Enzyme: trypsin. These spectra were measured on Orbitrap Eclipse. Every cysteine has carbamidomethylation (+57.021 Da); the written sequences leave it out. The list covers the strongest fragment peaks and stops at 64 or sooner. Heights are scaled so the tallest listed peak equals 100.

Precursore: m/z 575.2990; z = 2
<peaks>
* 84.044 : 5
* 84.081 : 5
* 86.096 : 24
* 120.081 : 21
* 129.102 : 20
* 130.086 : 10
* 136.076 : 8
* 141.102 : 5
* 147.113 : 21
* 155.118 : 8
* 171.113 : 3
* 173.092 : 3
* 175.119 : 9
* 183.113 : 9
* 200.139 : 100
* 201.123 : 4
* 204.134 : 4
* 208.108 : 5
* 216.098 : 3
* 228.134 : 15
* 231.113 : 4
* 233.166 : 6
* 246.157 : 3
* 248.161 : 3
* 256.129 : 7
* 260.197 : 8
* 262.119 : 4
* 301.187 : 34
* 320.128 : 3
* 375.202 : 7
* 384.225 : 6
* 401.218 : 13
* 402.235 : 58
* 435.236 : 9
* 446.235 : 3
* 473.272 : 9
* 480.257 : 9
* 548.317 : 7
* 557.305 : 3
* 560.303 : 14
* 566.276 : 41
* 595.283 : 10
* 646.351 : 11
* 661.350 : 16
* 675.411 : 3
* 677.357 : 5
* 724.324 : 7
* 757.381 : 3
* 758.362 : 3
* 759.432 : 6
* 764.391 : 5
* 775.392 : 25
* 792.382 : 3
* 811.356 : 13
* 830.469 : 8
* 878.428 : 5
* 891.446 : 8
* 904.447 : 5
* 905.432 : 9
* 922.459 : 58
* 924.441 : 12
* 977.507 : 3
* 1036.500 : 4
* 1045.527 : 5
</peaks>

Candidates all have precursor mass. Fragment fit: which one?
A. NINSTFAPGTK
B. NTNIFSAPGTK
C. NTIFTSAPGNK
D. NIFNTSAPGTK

The answer is D.

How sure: almost certain, 99%
Peak identities: 84.081 (K-NH3 immonium) | 86.096 (L/I immonium) | 120.081 (F immonium) | 129.102 (y1-H2O) | 130.086 (y1-NH3) | 147.113 (y1) | 200.139 (a2) | 216.098 (internal NT) | 228.134 (b2) | 248.161 (y2) | 256.129 (internal SAP) | 262.119 (internal FN) | 375.202 (b3) | 384.225 (y4-H2O) | 402.235 (y4) | 473.272 (y5) | 560.303 (y6) | 661.350 (y7) | 757.381 (y8-H2O) | 758.362 (y8-NH3) | 775.392 (y8) | 904.447 (y9-H2O) | 905.432 (y9-NH3) | 922.459 (y9)